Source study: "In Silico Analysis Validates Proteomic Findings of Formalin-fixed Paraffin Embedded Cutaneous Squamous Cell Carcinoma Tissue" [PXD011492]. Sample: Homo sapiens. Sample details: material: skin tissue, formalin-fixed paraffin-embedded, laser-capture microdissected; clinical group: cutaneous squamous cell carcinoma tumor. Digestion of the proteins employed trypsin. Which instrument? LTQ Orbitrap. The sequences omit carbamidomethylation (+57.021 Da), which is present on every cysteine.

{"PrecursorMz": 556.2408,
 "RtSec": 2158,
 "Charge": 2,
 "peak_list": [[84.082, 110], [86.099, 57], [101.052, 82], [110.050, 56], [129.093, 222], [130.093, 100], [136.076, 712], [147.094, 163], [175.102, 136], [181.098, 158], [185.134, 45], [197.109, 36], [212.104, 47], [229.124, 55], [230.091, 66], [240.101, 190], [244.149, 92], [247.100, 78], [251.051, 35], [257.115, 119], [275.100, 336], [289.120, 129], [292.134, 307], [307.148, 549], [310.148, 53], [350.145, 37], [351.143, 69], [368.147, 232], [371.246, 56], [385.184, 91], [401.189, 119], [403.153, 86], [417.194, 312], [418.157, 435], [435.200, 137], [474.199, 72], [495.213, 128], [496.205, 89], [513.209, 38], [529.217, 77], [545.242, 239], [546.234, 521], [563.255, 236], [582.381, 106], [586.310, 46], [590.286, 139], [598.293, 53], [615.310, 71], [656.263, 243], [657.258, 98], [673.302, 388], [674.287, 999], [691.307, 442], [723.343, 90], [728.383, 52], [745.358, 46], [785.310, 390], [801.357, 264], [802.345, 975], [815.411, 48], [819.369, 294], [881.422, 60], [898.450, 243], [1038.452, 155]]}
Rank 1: (ac)-SYQQQQCK [99%]
PTMs: acetylation on the N-terminus
Mass error: -8.4 ppm
Precursor neutral mass: 1110.467 Da
Ions assigned: 136.08 immonium Y, 275.10 b2-18, 307.15 y2, 403.15 b3-18, 435.20 y3, 545.24 y4-18, 546.23 y4-17, 563.26 y4, 674.29 y5-17, 691.31 y5, 802.35 y6-17, 819.37 y6